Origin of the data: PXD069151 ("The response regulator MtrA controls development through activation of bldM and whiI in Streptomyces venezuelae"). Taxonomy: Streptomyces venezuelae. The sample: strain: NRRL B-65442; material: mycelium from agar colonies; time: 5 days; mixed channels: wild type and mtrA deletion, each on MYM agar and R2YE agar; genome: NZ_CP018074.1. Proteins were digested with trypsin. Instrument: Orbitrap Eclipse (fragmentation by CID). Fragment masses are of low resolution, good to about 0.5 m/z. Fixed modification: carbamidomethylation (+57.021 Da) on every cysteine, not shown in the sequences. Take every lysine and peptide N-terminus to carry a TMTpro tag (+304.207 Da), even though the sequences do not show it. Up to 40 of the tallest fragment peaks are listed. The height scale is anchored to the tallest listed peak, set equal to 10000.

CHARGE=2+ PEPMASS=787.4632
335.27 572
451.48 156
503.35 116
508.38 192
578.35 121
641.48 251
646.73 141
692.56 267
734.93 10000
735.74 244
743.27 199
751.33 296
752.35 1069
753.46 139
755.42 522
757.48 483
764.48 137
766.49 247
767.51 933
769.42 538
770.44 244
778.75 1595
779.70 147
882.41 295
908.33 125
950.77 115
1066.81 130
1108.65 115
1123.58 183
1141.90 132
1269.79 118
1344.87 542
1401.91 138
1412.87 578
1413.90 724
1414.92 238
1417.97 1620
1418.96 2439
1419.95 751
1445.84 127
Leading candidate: YREEIAGK - 90%
Mods: only the fixed ones
Chemical formula: C58[13C]14H118N14[15N]4O20
Monoisotopic mass: 1572.9121 Da
Precursor mass error: -0.2 ppm
Share of listed intensity explained: 9%
From protein: Large ribosomal subunit protein uL5 (rplE, A0A5P2AQB9)
Taxon: Streptomyces venezuelae
Neutral mass: 1572.912 Da
Annotation: 778.75: precursor-H2O++; 882.41: b4; 692.56: y4; 508.38: y2; 1123.58: b7